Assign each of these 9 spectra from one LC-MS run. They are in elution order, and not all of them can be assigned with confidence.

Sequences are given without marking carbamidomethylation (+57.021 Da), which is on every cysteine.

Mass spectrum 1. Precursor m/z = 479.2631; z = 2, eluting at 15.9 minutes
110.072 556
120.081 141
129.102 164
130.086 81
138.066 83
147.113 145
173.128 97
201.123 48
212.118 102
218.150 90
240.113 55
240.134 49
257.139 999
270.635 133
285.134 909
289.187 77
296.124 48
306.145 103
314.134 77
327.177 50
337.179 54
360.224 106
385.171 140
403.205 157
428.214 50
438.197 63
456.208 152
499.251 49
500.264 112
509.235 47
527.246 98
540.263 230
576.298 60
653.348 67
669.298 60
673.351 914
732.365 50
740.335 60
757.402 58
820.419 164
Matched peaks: y3+ +MPR (403.21), y4+ +P (500.26), y6+ +EK (757.40), b2+ +SI (201.12), a2+ (173.13)
Peptide: SIEKPMPR, probability 0.35; else another sequence or form, probability 0.65
Likely also present: HFPSEAAAK/2 at m/z 479.24, with y1+ (147.11), y2+ (218.15), b2+ (285.13), y3+ (289.19), y4+ (360.22), y6+ (576.30), b6+ (669.30), y7+ (673.35), b7+ (740.34), y8+ (820.42)

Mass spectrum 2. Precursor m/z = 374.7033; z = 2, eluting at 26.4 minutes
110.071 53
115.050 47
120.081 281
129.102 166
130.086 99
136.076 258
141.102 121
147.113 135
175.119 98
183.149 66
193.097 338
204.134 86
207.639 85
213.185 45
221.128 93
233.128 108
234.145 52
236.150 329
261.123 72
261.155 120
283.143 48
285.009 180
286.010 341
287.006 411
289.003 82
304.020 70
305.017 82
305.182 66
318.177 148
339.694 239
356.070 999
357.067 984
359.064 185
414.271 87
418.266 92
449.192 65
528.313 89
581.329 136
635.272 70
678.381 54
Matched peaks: none made
Peptide: no reliable match

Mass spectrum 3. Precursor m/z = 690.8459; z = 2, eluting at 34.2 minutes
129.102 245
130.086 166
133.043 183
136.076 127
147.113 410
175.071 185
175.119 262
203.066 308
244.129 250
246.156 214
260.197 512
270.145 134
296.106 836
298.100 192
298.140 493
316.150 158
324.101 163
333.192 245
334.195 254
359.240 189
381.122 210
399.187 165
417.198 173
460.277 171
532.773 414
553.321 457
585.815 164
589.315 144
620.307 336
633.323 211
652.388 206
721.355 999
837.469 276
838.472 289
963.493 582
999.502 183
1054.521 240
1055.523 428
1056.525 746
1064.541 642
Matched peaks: none made
Peptide: not identified

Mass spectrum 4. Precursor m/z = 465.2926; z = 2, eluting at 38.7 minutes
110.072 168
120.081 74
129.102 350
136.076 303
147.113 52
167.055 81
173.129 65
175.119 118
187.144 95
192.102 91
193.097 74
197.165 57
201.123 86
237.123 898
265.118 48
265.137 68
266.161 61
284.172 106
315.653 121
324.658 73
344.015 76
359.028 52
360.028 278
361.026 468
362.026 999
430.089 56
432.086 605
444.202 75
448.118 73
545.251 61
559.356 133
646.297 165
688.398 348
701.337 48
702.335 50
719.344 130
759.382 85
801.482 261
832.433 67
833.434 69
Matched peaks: y1+ +R (175.12), y5+ (559.36), y6+ +E (688.40), y7+ +L (801.48)
Peptide: KLEGLTIR, probability 0.90
Precursor error: +0.1 ppm; Explained intensity: 12%; Cleavages seen: 4 of 7
Likely also present: TYPPHTNTALLTTCHK/4 at m/z 464.48, with y1+ (147.11), b2+ (265.12), y2+ (284.17), y3+ (444.20), y4+ (545.25), y5+ (646.30), y6+ (759.38)

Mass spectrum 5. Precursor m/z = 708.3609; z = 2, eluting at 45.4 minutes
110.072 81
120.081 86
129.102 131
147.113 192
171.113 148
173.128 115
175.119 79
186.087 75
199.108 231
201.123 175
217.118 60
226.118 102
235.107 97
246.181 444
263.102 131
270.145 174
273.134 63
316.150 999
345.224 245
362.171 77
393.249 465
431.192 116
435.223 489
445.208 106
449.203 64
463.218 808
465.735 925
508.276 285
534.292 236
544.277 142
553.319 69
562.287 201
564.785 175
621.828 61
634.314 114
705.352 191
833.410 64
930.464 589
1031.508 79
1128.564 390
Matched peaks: none made
Peptide: none found

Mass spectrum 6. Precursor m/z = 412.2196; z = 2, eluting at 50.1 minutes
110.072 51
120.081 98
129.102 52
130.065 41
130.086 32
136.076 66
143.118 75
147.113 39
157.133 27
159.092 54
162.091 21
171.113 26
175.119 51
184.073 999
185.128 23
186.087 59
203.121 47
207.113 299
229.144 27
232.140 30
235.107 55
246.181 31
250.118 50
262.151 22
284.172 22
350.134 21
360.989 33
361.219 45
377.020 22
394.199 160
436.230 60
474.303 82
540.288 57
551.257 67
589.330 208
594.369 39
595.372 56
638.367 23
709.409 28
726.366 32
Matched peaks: y1+ +R (175.12), y2+ +S (262.15), y3+ +V (361.22), y4+ +L (474.30), y5+ +D (589.33), b2+ +SF (235.11), b3+ +D (350.13), y4-NH3++ (229.14), a2+ (207.11), Imm-F (120.08)
Peptide: SFDLVSR, probability 0.85; else another sequence or form, probability 0.15
Precursor error: +1.3 ppm; Explained intensity: 28%; Cleavages seen: 5 of 6

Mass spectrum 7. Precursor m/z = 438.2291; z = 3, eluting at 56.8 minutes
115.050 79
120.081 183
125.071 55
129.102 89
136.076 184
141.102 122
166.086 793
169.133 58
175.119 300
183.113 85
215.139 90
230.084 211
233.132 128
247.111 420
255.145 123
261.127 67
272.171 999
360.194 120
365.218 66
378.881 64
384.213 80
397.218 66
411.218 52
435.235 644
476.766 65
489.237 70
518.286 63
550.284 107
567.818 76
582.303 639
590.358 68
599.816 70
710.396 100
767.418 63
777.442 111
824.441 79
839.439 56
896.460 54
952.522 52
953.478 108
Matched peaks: y1+ +R (175.12), y2+ +P (272.17), y3+ +Y (435.24), y4+ +F (582.30), y5+ +K[GG] (824.44), y6+ +E (953.48), b2+ +VM[Oxidation] (247.11), b3+ +I (360.19), b4+ +E (489.24), y2-NH3+ (255.15), b2-CH4SO+ (183.11), int M[Oxidation]I-CO (233.13), int M[Oxidation]I (261.13), Imm-F (120.08), Imm-Y (136.08)
Peptide: VM[Oxidation]IEK[GG]FYPR, probability 0.99
Precursor error: +0.7 ppm; Explained intensity: 60%; Cleavages seen: 7 of 8

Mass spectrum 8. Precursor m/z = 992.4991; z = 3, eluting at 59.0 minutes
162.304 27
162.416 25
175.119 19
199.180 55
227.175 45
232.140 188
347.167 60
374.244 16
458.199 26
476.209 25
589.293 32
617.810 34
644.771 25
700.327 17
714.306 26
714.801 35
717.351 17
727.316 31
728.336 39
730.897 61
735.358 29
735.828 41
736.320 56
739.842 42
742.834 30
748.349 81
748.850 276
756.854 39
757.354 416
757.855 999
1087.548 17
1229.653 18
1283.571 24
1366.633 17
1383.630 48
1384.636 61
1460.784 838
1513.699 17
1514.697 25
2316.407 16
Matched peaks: none made
Peptide: unknown

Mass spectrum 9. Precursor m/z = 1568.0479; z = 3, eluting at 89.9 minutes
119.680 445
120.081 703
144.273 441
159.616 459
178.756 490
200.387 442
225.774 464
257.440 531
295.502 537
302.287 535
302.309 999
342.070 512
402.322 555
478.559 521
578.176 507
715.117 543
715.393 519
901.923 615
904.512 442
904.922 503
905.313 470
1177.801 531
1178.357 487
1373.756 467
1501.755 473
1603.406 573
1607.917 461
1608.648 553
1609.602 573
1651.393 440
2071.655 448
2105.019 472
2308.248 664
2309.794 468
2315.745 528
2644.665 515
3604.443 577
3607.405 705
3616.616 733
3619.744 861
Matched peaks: none made
Peptide: no reliable match

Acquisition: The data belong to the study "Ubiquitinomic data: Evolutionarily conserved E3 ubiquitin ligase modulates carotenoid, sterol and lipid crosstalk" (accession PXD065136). Origin (species): Phaffia rhodozyma. Recorded for this sample: strain: CBS 6938; genotype: wild type; material: cells; time: 12 h culture; extract: K-ε-GG ubiquitin remnant peptide enrichment. The proteins had been digested by trypsin. Which instrument and fragmentation? Q Exactive HF-X and HCD.